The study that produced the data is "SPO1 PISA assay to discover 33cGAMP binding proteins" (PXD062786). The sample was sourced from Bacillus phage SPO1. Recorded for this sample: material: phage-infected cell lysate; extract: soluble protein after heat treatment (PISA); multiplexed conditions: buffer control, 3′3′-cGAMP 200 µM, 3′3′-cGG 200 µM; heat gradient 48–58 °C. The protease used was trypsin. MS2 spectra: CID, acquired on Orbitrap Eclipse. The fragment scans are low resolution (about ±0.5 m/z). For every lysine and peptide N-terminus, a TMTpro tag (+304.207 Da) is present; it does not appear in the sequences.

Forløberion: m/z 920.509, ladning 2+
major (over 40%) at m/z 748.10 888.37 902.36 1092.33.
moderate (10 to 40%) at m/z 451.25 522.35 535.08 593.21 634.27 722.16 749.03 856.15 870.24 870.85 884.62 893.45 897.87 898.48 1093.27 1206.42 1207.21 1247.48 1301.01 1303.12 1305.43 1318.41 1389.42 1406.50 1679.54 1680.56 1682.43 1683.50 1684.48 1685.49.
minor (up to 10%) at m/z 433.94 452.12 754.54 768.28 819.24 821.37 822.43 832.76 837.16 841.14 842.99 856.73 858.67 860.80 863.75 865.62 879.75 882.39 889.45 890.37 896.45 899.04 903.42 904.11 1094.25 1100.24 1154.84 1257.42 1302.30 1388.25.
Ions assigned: y3 +AAK = 593.21; y4 +E = 722.16; y7 +PSW = 1092.33; y8 +N = 1206.42; y9 +V = 1305.43; y10 +T = 1406.50; b1 +E = 433.94; b2 +T = 535.08; b3 +V = 634.27; b4 +N = 748.10; b8 = 1247.48; b9 +A = 1318.41; b10 +A = 1389.42; b7-H2O = 1100.24; b4 iso1 = 749.03; y7 iso1 = 1093.27
Interpretation: ETVNPSWEAAK
How sure: confident
Molecular formula: C70[13C]14H132N16[15N]4O25
Theoretical neutral mass: 1839.0024 Da
Backbone bonds with an ion: 8 of 10
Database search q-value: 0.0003
Measured neutral mass: 1839.003 Da
Order not fixed by the main ion series: P5-W7